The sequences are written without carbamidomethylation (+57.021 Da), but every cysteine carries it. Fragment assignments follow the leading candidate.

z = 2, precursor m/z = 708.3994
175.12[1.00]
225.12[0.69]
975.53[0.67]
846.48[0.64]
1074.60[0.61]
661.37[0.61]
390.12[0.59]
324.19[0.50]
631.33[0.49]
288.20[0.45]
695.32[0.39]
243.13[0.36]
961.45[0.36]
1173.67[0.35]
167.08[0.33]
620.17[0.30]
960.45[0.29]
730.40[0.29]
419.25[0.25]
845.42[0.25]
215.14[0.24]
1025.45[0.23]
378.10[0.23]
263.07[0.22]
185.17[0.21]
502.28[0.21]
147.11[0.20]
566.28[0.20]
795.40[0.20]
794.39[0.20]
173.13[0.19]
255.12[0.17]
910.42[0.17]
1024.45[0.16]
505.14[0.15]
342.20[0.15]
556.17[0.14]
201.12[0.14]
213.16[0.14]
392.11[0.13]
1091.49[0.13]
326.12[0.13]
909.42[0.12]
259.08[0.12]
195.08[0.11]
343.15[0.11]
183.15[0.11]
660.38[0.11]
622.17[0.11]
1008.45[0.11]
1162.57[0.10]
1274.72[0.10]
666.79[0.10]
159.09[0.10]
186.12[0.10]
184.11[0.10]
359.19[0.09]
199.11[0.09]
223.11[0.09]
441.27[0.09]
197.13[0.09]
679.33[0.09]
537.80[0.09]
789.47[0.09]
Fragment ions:
175.12: y1 +R
288.20: y2 +L
661.37: y5 +PFE
789.47: y6 +K
846.48: y7 +G
975.53: y8 +E
1074.60: y9 +V
537.80: y9^2+
1173.67: y10 +V
1274.72: y11 +T
243.13: b2 +[Acetyl]-VT
342.20: b3 +V
441.27: b4 +V
225.12: b2-H2O
324.19: b3-H2O
215.14: a2
173.13: TV-CO internal
186.12: GK internal
201.12: TV internal
Best hit: [Acetyl]-VTVVEGKPFELR
Match probability: 0.80
Measured neutral mass: 1414.784 Da

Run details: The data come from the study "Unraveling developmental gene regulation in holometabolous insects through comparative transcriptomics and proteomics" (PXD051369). The biological material was derived from Bombyx mori. Experimental condition: material: whole animal; time: pupa, day 3 post-pupation; stage: pupa. The protease used was trypsin. Measured on Orbitrap Exploris 480 (HCD).